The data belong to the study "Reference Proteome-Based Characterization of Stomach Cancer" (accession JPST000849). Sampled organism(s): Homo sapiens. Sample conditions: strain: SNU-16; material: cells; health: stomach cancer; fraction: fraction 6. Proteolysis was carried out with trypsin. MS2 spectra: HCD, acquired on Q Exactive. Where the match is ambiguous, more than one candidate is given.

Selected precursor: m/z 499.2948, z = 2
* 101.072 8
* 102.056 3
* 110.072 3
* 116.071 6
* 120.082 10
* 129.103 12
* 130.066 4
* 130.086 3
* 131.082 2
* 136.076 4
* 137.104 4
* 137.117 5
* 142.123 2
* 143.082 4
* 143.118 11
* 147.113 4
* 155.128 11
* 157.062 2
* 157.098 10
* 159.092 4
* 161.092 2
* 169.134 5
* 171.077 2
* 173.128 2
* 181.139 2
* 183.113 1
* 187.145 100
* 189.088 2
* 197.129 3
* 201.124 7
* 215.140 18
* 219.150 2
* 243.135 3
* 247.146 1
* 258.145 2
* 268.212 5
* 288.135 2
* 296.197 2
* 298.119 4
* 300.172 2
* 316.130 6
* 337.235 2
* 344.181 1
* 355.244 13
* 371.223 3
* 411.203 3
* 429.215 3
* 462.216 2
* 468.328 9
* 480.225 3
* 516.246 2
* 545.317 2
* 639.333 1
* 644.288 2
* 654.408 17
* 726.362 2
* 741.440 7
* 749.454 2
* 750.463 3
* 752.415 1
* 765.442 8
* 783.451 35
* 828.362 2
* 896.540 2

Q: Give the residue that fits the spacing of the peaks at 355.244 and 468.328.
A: The spacing comes out at 113.084. That corresponds to leucine or isoleucine (L/I), residue mass 113.084.

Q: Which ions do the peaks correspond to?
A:
102.06	imm(E)
137.12	y1-H2O
155.13	y1
159.09	imm(W)
173.13	internal LS-CO
183.11	internal LS-H2O
187.15	a2
197.13	b2-H2O
201.12	internal LS
215.14	b2
243.14	internal LE
268.21	y2
288.14	internal EW-CO
298.12	internal EW-H2O
300.17	internal WL
316.13	internal EW
337.24	y3-H2O
344.18	b3
355.24	y3
411.20	internal LEW-H2O
429.22	internal LEW
468.33	y4
516.25	internal EWLS
654.41	y5
765.44	y6-H2O
783.45	y6
896.54	y7

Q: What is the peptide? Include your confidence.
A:
* TLEWLSLK(+8.01) | near certain

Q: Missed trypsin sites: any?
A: Missed sites: 0.

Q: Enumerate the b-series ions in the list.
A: b2 and b3.

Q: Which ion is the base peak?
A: The ion observed at m/z 187.145 is a2. It represents the first 2 residues (TL), charge 1+, minus CO.